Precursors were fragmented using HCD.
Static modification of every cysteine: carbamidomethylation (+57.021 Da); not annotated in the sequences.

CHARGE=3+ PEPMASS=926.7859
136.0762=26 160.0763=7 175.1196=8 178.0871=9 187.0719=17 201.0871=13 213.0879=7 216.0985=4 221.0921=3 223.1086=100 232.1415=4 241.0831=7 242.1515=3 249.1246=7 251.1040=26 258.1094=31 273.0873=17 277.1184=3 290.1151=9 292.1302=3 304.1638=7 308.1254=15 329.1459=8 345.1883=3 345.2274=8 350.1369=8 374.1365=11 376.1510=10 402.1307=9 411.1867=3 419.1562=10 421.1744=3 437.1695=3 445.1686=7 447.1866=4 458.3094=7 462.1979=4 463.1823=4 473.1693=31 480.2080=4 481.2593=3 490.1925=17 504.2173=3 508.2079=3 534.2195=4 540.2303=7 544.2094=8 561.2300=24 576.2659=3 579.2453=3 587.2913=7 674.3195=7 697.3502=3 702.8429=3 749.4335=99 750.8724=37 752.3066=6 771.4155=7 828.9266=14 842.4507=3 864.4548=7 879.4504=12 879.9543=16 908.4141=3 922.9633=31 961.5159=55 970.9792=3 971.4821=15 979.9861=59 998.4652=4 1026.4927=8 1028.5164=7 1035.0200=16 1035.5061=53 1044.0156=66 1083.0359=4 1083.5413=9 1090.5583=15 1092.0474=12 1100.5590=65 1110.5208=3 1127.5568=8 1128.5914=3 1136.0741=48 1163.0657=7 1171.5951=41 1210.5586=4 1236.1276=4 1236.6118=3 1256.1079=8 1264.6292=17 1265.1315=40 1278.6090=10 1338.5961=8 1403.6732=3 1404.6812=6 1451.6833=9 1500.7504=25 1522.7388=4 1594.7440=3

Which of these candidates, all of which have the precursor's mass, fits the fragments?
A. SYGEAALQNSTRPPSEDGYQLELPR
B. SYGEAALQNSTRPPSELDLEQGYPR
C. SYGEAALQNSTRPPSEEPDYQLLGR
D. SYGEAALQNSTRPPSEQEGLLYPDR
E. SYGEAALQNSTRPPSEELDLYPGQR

Chosen: C (SYGEAALQNSTRPPSEEPDYQLLGR). For the b and y ions, the match counts are 21 for A, 21 for B, 28 for C, 21 for D and 23 for E.

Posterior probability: 99%
Fragment matches: imm. Y (136.08), y1 (175.12), internal GE (187.07), internal EA (201.09), internal PD (213.09), internal YG (221.09), a2 (223.11), y2 (232.14), internal LQ (242.15), b2 (251.10), internal GEA (258.11), b3-H2O (290.12), internal YQ (292.13), b3 (308.13), internal GEAA (329.15), internal STR (345.19), y3 (345.23), internal YGE (350.14), internal PDY (376.15), internal PPSE (411.19), b4-H2O (419.16), internal YGEA (421.17), b4 (437.17), y4 (458.31), a5 (480.21), y8 2+ (481.26), b5-H2O (490.19), b5 (508.21), internal PPSEE (540.23), b6-H2O (561.23), b6 (579.25), b7-H2O (674.32), y6 (749.43), y13 2+ (750.87), y14 2+ (828.93), y7 (864.45), y15 2+ (879.45), y15 2+ 13C (879.95), y16 2+ (922.96), y8 (961.52), y17-H2O 2+ (970.98), y17-NH3 2+ (971.48), y17 2+ (979.99), y18-H2O 2+ (1035.02), y18-NH3 2+ (1035.51), y18 2+ (1044.02), y9 (1090.56), y19-NH3 2+ (1092.05), y19 2+ (1100.56), y20-NH3 2+ (1127.56), y20 2+ (1136.07), y21 2+ (1171.60), y22 2+ (1236.13), y23-NH3 2+ (1256.11), y23 2+ (1264.63), y23 2+ 13C (1265.13), b12 (1278.61), y12 (1403.67), y13 (1500.75)